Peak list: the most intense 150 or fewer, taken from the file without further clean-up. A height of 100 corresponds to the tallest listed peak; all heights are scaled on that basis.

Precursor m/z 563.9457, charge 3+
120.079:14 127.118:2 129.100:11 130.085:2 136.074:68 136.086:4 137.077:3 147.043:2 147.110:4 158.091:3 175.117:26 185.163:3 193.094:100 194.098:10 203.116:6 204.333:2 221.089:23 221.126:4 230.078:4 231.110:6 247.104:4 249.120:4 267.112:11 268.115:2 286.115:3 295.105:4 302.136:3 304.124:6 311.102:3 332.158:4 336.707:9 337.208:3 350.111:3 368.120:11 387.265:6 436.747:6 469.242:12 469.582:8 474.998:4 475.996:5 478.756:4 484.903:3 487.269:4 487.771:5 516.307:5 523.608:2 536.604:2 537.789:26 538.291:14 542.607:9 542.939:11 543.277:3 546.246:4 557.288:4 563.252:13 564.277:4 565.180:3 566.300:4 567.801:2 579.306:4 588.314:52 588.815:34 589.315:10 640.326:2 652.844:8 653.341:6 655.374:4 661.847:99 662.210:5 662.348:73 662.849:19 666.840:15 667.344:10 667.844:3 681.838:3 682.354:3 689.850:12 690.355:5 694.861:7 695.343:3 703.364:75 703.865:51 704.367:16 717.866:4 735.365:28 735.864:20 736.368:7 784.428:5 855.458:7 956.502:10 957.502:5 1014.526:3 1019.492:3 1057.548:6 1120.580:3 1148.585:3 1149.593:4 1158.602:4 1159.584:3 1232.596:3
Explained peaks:
mz,ion
175.117,y_1+ +R
387.265,y_3+ +IV
516.307,y_4+ +E
336.707,y_5++ +R
436.747,y_7++ +AE
487.269,y_8++ +T
537.789,y_9++ +T
588.314,y_10++ +T
661.847,y_11++ +F
735.365,y_12++ +M(ox)
221.089,b_2+ +GY
368.120,b_3+ +M(ox)
158.091,y_1-NH3+
655.374,y_5-NH3+
784.428,y_6-NH3+
855.458,y_7-NH3+
956.502,y_8-NH3+
478.756,y_8-NH3++
1057.548,y_9-NH3+
1158.602,y_10-NH3+
579.306,y_10-H2O++
652.844,y_11-H2O++
703.364,y_12-CH4SO++
304.124,b_3-CH4SO+
350.111,b_3-H2O+
193.094,a_2+
542.607,p-CH4SO+++
221.126,int. FT-CO
231.110,int. FT-H2O
249.120,int. FT
267.112,int. M(ox)F-CO
295.105,int. M(ox)F
311.102,int. YM(ox)
120.079,imm(F)
136.074,imm(Y)
137.077,imm(Y) isotope
194.098,a_2+ isotope
268.115,int. M(ox)F-CO isotope
337.208,y_5++ isotope
487.771,y_8++ isotope
538.291,y_9++ isotope
542.939,p-CH4SO+++ isotope
543.277,p-CH4SO+++ 2nd isotope
588.815,y_10++ isotope
589.315,y_10++ 2nd isotope
653.341,y_11-H2O++ isotope
662.348,y_11++ isotope
662.849,y_11++ 2nd isotope
703.865,y_12-CH4SO++ isotope
704.367,y_12-CH4SO++ 2nd isotope
735.864,y_12++ isotope
736.368,y_12++ 2nd isotope
957.502,y_8-NH3+ isotope
Match: GYM(ox)FTTTAEREIVR
Probability correct: 0.99
PTMs: oxidation on M3
Formula: C73H116N20O24S
Share of listed intensity explained: 81%
Bonds covered: 10 of 13
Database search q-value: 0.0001

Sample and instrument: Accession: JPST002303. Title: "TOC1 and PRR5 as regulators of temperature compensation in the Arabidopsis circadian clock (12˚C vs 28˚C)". The sample under study is from Arabidopsis thaliana. The study asks how the Arabidopsis circadian clock keeps a period near 24 h across ambient temperatures, focusing on the clock proteins TOC1 and PRR5 and their temperature-dependent degradation by the E3 ligase LKP2. These proteomics runs compare plants at 12 °C and 28 °C. Enzyme: trypsin. MS/MS on Orbitrap Exploris 480, fragmentation by HCD.